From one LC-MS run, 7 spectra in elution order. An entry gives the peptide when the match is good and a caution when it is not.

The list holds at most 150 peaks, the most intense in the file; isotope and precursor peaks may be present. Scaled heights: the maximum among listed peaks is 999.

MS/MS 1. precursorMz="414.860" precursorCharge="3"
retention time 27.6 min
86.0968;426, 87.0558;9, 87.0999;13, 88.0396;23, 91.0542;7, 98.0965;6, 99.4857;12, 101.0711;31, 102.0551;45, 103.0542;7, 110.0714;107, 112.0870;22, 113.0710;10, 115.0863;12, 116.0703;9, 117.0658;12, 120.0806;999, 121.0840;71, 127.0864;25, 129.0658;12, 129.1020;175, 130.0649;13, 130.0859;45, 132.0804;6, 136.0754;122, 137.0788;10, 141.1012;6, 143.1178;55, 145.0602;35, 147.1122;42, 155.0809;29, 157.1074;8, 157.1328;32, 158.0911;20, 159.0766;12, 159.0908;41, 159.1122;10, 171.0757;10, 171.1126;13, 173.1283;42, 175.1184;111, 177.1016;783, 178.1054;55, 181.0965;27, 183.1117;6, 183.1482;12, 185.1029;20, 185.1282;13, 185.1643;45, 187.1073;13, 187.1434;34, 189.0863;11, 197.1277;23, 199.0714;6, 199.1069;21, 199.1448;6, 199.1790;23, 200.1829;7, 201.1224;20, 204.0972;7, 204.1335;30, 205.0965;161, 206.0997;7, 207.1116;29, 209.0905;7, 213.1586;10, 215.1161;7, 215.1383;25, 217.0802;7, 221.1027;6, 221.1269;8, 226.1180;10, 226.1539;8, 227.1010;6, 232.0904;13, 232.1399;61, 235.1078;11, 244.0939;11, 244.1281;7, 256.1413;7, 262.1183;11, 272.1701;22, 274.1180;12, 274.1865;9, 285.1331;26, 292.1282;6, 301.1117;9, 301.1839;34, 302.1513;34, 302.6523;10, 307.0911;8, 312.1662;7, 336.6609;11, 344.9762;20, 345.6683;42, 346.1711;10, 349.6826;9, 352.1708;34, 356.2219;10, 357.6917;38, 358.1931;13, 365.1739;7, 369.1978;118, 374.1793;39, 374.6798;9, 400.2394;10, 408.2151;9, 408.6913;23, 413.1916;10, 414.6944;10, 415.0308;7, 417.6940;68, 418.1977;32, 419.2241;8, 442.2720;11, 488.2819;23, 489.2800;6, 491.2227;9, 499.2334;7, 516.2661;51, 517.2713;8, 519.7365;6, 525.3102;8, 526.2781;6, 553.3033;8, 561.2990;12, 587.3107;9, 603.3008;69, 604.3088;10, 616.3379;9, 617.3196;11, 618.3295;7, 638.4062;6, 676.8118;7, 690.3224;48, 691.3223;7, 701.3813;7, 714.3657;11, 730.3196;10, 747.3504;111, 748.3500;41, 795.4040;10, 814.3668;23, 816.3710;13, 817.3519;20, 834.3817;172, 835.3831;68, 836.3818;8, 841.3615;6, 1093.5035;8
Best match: GFGFSGSSFH[Carbamidomethyl]R
Posterior probability: 0.75
Precursor neutral mass: 1241.558 Da
Matched peaks: 175.12 [y1], 369.20 [y2], 185.10 [y2++], 516.27 [y3], 603.30 [y4], 302.15 [y4++], 345.67 [y5++], 747.35 [y6], 374.18 [y6++], 834.38 [y7], 417.69 [y7++], 519.74 [y9++], 205.10 [b2], 262.12 [b3], 157.11 [y1-H2O], 158.09 [y1-NH3], 352.17 [y2-NH3], 336.66 [y5-H2O++], 730.32 [y6-NH3], 365.17 [y6-H2O++], 816.37 [y7-H2O], 817.35 [y7-NH3], 408.69 [y7-H2O++], 177.10 [a2], 117.07 [SG-CO internal], 145.06 [SG internal], 207.11 [FS-CO internal], 232.09 [SGS internal], 235.11 [FS internal], 274.12 [GFS-H2O internal], 292.13 [GFS internal], 110.07 [H immonium], 112.09 [R-NH3 immonium], 120.08 [F immonium], 121.08 [F immonium isotope], 178.11 [a2 isotope], 206.10 [b2 isotope], 302.65 [y4++ isotope], 346.17 [y5++ isotope], 374.68 [y6++ isotope], 418.20 [y7++ isotope], 517.27 [y3 isotope], 604.31 [y4 isotope], 748.35 [y6 isotope], 835.38 [y7 isotope], 836.38 [y7 2nd isotope]

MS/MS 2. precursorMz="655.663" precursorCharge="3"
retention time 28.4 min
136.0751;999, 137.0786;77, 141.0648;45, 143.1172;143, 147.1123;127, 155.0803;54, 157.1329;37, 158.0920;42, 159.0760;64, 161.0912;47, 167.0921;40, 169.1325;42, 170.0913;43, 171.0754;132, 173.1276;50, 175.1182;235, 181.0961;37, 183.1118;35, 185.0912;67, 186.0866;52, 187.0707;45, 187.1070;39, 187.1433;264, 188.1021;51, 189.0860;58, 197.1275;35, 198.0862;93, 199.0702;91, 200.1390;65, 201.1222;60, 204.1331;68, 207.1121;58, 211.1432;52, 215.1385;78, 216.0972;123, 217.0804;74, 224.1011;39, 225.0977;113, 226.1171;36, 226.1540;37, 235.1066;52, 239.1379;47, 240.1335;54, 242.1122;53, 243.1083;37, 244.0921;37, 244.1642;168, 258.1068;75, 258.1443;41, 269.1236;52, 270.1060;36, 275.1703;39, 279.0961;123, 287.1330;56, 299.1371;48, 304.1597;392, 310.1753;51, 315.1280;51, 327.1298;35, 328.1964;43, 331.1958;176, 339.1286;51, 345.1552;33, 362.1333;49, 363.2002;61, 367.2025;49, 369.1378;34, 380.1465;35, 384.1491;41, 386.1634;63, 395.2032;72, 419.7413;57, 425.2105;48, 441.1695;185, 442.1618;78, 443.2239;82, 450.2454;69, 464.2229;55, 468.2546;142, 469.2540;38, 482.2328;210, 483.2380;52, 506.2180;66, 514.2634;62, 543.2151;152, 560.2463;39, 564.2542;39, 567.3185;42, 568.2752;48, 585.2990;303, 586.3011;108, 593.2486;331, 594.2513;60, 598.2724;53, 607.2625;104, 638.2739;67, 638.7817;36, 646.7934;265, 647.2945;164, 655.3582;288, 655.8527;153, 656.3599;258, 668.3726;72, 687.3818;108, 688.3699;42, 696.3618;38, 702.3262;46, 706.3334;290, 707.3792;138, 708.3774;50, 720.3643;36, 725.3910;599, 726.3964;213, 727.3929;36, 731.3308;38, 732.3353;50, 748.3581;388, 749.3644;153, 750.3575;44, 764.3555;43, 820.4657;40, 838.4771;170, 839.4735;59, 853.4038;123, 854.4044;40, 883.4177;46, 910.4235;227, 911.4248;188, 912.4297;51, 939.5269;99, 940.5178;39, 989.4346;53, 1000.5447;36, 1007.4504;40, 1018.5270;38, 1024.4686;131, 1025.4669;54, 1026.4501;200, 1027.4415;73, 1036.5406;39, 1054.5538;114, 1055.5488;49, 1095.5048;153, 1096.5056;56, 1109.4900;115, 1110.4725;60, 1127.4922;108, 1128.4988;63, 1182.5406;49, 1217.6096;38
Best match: none found
Precursor neutral mass: 1963.967 Da

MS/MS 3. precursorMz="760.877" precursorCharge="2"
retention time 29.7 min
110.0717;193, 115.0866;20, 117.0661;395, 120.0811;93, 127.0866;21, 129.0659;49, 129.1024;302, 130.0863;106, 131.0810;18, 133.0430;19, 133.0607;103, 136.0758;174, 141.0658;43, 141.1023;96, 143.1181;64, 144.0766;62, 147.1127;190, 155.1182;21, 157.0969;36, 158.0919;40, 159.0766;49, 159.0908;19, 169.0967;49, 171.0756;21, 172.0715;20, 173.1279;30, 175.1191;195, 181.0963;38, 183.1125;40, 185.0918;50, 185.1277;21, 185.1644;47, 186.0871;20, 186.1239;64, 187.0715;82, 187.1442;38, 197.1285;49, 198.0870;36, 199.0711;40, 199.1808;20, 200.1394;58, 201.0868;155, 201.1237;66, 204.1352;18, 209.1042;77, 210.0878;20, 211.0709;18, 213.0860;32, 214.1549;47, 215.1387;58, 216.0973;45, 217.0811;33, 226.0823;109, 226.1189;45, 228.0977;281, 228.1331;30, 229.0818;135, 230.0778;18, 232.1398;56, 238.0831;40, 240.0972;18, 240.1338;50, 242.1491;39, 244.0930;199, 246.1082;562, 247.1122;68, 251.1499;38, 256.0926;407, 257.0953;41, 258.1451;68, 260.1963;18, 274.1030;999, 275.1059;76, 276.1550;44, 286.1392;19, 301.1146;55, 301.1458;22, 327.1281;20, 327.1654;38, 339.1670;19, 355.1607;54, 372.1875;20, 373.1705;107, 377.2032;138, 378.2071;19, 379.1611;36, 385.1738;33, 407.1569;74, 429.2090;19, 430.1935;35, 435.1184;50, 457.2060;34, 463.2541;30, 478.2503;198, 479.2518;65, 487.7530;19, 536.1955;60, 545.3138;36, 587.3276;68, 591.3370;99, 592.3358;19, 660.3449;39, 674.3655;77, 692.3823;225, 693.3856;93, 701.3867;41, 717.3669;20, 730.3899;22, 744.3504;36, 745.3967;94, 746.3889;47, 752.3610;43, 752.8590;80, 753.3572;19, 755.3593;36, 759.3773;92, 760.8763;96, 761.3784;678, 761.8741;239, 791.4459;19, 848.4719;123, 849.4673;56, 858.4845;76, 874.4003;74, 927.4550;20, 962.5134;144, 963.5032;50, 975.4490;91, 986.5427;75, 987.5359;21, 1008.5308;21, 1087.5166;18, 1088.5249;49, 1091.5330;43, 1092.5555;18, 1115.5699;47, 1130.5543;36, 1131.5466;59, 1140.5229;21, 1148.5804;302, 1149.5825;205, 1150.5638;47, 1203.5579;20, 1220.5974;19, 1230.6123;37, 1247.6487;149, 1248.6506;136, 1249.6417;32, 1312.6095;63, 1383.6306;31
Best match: [Carbamidomethyl]-SEVGENGVTLTTEK
Posterior probability: 0.50
Alternatives: SE[Carbamidomethyl]VGENGVTLTTEK (prob. 0.20)
Localization is not certain.
Precursor neutral mass: 1519.739 Da
Matched peaks under the best match: 147.11 [y1], 276.16 [y2], 377.20 [y3], 478.25 [y4], 591.34 [y5], 692.38 [y6], 791.45 [y7], 848.47 [y8], 962.51 [y9], 1148.58 [y11], 1247.65 [y12], 274.10 [b2], 373.17 [b3], 430.19 [b4], 129.10 [y1-H2O], 130.09 [y1-NH3], 258.15 [y2-H2O], 674.37 [y6-H2O], 1131.55 [y11-NH3], 1230.61 [y12-NH3], 256.09 [b2-H2O], 355.16 [b3-H2O], 117.07 [a1], 246.11 [a2], 752.36 [p-NH3++], 760.88 [p++], 144.08 [NG-CO internal], 157.10 [VG internal], 159.08 [GE-CO internal], 172.07 [NG internal], 173.13 [VT-CO internal], 183.11 [VT-H2O internal], 187.07 [GE internal], 187.14 [TL-CO internal], 197.13 [TL-H2O internal], 201.12 [VT internal], 215.14 [TL internal], 216.10 [EN-CO internal], 226.08 [EN-H2O internal], 244.09 [EN internal], 286.14 [EVG internal], 301.11 [GEN internal], 372.19 [NGVT internal], 247.11 [a2 isotope], 257.10 [b2-H2O isotope], 275.11 [b2 isotope], 378.21 [y3 isotope], 479.25 [y4 isotope], 592.34 [y5 isotope], 693.39 [y6 isotope], 1149.58 [y11 isotope], 1248.65 [y12 isotope]

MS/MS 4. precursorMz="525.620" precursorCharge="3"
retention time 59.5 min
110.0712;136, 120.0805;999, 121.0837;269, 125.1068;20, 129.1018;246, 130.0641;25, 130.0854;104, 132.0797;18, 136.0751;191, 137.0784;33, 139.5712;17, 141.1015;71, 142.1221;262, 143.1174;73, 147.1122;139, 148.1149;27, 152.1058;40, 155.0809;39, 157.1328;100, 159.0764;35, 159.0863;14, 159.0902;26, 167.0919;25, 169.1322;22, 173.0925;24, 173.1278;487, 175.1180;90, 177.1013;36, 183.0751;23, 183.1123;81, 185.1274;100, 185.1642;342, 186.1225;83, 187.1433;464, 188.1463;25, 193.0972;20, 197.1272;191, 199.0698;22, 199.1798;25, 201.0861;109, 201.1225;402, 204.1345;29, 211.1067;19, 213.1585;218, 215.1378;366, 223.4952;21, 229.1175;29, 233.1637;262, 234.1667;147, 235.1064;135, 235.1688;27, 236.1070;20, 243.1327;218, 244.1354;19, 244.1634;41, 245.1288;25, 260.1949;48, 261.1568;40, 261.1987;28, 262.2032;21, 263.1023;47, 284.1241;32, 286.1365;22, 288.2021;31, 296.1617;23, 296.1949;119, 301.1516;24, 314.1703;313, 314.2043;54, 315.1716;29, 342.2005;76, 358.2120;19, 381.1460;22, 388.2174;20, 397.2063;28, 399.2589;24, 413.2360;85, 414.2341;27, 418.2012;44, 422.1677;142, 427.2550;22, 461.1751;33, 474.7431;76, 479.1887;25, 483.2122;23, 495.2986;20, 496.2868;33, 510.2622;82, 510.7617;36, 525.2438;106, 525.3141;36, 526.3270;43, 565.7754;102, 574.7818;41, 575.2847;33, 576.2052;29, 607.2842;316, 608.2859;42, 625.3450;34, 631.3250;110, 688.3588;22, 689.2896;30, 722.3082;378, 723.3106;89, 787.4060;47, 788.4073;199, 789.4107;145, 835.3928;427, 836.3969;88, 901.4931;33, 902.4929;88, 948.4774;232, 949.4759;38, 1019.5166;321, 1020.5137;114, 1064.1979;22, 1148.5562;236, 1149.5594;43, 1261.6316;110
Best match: ITVLEALLDKC[Carbamidomethyl]D[Carbamidomethyl]K
Posterior probability: 0.70
Alternatives: ITVLEALLDK[Carbamidomethyl]C[Carbamidomethyl]DK (prob. 0.05)
Localization is not certain.
Precursor neutral mass: 1573.838 Da
Matched peaks under the best match: 147.11 [y1], 479.19 [y3], 607.28 [y4], 722.31 [y5], 835.39 [y6], 418.20 [y6++], 948.48 [y7], 474.74 [y7++], 1019.52 [y8], 510.26 [y8++], 1148.56 [y9], 574.78 [y9++], 1261.63 [y10], 631.33 [y10++], 215.14 [b2], 314.20 [b3], 129.10 [y1-H2O], 130.09 [y1-NH3], 301.15 [y2-H2O], 461.18 [y3-H2O], 565.78 [y9-H2O++], 197.13 [b2-H2O], 296.19 [b3-H2O], 187.14 [a2], 296.16 [LEA-H2O internal], 314.17 [LEA internal], 342.20 [VLE internal], 413.24 [VLEA internal], 427.26 [LEAL internal], 576.21 [DKC[Carbamidomethyl]D[Carbamidomethyl] internal], 148.11 [y1 isotope], 188.15 [a2 isotope], 315.17 [LEA internal isotope], 510.76 [y8++ isotope], 575.28 [y9++ isotope], 608.29 [y4 isotope], 723.31 [y5 isotope], 836.40 [y6 isotope], 949.48 [y7 isotope], 1020.51 [y8 isotope], 1149.56 [y9 isotope]

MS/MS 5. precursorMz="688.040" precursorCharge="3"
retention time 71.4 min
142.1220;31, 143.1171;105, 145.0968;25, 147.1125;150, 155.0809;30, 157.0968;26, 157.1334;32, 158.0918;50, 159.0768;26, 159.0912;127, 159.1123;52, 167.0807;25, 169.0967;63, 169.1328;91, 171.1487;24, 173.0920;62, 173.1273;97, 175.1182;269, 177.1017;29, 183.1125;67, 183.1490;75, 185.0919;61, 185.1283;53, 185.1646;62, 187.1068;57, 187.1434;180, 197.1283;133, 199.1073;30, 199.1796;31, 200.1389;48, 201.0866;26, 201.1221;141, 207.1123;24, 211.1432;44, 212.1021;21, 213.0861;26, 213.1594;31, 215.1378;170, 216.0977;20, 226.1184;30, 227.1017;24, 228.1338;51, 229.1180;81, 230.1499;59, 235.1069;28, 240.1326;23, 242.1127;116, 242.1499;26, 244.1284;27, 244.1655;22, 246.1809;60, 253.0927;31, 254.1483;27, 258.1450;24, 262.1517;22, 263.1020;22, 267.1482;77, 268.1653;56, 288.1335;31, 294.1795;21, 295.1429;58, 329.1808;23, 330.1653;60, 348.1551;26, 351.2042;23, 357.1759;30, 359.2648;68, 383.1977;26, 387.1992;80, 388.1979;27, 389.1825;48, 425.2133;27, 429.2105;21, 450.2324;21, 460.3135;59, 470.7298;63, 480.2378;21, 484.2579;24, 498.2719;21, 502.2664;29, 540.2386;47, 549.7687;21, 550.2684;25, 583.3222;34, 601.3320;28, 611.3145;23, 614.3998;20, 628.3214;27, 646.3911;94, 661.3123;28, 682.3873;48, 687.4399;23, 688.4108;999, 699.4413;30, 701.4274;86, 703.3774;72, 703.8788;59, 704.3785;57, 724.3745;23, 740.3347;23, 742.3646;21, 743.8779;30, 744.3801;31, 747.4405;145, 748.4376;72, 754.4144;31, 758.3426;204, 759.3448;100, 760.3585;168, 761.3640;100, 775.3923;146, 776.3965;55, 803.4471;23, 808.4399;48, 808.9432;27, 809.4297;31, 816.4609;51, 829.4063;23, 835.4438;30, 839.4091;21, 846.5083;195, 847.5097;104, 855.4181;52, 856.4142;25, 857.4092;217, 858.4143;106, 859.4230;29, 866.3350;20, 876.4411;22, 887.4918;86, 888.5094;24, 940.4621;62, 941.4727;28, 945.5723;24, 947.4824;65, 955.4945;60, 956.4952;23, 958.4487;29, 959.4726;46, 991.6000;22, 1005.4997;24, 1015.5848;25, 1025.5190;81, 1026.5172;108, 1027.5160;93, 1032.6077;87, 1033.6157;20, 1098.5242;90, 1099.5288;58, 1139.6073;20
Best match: TSVHDFAVTASVVTWTLVK isolated at M+1
Posterior probability: 0.99
Calculated monoisotopic mass: 2060.0942 Da | Cleavages seen: 14 of 18 | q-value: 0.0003 | Precursor neutral mass: 2061.098 Da (M+1 peak) | Residues whose order the peaks leave open: T1-H4, F6-A7
Matched peaks: 147.11 [y1], 246.18 [y2], 359.26 [y3], 460.31 [y4], 646.39 [y5], 747.44 [y6], 846.51 [y7], 945.57 [y8], 1032.61 [y9], 425.21 [b4], 540.24 [b5], 758.34 [b7], 857.41 [b8], 429.21 [b8++], 958.45 [b9], 1015.58 [y9-NH3], 740.33 [b7-H2O], 839.41 [b8-H2O], 940.46 [b9-H2O], 470.73 [b9-H2O++], 1098.52 [b11-H2O], 549.77 [b11-H2O++], 240.13 [ASV-H2O internal], 258.15 [ASV internal], 387.20 [VTW internal], 389.18 [TWT internal], 502.27 [TWTL internal], 159.09 [W immonium], 550.27 [b11-H2O++ isotope], 748.44 [y6 isotope], 759.34 [b7 isotope], 847.51 [y7 isotope], 858.41 [b8 isotope], 859.42 [b8 2nd isotope], 941.47 [b9-H2O isotope], 1033.62 [y9 isotope], 1099.53 [b11-H2O isotope]

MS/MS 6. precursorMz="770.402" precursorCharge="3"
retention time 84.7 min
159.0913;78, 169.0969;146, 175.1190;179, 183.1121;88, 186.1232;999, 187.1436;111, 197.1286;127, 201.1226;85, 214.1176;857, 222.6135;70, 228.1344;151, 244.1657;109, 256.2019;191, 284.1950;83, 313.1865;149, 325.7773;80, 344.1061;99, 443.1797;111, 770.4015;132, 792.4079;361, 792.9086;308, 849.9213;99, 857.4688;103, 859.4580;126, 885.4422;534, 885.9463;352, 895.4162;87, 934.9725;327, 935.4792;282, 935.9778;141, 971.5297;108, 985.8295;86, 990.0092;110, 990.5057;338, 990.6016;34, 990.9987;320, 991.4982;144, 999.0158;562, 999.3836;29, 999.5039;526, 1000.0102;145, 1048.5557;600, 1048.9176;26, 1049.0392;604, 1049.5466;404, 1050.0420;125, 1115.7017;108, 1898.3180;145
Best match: NVVQVADAESILQNFQATLAR plus a sodium ion in place of a proton (+21.982 Da), site not determined
Posterior probability: 0.40
Precursor neutral mass: 2308.184 Da
Matched peaks: 175.12 [y1], 1048.56 [y9], 792.41 [y14++], 849.92 [y15++], 885.44 [y16++], 934.97 [y17++], 999.02 [y18++], 214.12 [b2], 313.19 [b3], 990.01 [y18-H2O++], 990.51 [y18-NH3++], 186.12 [a2], 770.40 [p+++], 183.11 [SI-H2O internal], 201.12 [SI internal], 228.13 [VQ internal], 792.91 [y14++ isotope], 885.95 [y16++ isotope], 935.48 [y17++ isotope], 935.98 [y17++ 2nd isotope], 991.00 [y18-NH3++ isotope], 991.50 [y18-NH3++ 2nd isotope]

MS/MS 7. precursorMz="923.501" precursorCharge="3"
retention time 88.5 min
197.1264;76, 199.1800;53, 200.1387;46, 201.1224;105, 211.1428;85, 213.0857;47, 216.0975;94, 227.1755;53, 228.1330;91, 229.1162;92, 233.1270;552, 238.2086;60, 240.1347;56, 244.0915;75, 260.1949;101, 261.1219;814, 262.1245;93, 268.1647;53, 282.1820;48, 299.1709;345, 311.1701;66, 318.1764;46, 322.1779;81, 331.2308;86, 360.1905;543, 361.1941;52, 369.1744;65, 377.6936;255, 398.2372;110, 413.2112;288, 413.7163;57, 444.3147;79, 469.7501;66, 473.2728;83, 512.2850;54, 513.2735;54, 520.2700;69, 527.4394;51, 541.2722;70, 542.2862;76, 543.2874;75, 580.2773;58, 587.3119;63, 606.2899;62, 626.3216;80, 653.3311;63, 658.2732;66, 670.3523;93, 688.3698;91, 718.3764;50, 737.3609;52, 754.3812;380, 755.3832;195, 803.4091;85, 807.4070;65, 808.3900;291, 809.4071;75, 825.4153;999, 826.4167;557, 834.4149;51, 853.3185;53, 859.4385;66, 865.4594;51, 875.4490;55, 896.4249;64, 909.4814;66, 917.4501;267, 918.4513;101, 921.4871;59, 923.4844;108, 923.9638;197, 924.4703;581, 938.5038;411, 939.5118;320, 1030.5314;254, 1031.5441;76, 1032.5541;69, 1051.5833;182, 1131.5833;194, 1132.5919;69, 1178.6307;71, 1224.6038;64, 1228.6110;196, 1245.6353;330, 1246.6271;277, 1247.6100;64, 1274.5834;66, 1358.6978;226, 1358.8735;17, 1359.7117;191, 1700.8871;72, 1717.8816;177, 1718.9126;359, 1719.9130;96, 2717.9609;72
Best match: [Carbamidomethyl]-LQVNNQALIPYVLNTLNDEDLALK
Posterior probability: 0.60
Precursor neutral mass: 2767.481 Da
Matched peaks: 260.19 [y2], 331.23 [y3], 444.31 [y4], 803.41 [y7], 917.45 [y8], 1030.53 [y9], 1131.58 [y10], 1245.64 [y11], 1358.70 [y12], 1717.88 [y15], 859.44 [y15++], 299.17 [b2], 398.24 [b3], 512.29 [b4], 626.32 [b5], 754.38 [b6], 825.42 [b7], 938.50 [b8], 1051.58 [b9], 1228.61 [y11-NH3], 1700.89 [y15-NH3], 737.36 [b6-NH3], 807.41 [b7-H2O], 808.39 [b7-NH3], 921.49 [b8-NH3], 199.18 [LI-CO internal], 200.14 [QV-CO internal], 201.12 [DL-CO internal], 211.14 [IP internal], 216.10 [NT internal], 227.18 [LI internal], 228.13 [QV internal], 229.12 [DL internal], 233.13 [PY-CO internal], 261.12 [PY internal], 360.19 [PYV internal], 473.27 [IPYV internal], 587.31 [PYVLN internal], 262.12 [PY internal isotope], 361.19 [PYV internal isotope], 755.38 [b6 isotope], 826.42 [b7 isotope], 918.45 [y8 isotope], 939.51 [b8 isotope], 1132.59 [y10 isotope], 1359.71 [y12 isotope]

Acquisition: The sample was sourced from Phaeodactylum tricornutum. Recorded for this sample: material: cells. Digestion of the proteins employed trypsin. Acquisition instrument: Q Exactive Plus.